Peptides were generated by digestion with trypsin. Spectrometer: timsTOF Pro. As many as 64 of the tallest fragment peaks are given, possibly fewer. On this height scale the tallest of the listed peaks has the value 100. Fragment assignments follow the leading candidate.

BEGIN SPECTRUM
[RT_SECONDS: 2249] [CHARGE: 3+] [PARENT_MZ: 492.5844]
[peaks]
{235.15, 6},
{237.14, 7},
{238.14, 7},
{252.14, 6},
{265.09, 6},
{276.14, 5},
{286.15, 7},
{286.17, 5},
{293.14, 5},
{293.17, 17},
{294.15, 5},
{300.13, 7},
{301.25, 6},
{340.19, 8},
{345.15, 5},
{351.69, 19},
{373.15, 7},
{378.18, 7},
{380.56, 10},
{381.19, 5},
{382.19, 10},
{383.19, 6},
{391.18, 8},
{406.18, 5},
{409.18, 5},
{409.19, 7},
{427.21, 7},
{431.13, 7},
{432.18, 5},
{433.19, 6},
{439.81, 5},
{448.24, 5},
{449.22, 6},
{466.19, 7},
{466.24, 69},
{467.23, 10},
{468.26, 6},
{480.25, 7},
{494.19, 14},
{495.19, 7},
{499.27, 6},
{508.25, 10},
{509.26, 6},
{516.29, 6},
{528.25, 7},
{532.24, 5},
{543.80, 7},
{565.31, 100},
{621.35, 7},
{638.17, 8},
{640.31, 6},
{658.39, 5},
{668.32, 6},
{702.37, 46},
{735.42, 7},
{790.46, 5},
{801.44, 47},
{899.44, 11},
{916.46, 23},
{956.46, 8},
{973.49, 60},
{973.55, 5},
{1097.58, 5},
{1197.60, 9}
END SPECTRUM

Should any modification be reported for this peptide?
No, there is none to report.

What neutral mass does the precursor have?
Evaluating 3 × (m/z − 1.00728) gives 1474.731 Da.

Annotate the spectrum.
y3	466.24
y4	565.31
y5	702.37
y5 2+	351.69
y6	801.44
y7	916.46
y8	973.49
y2-NH3	286.15
y7-NH3	899.44
y8-NH3	956.46
y10-NH3	1197.60
b3-NH3	373.15
int. VHVY	499.27

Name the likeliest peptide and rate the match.
1. FNQIGDVHVYQR (99%)

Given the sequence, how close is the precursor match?
Calculated m/z: 492.5845; error: -0.2 ppm.

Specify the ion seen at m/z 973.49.
m/z: 973.49 | Ion: y8 | Description: the last 8 residues (GDVHVYQR), charge 1+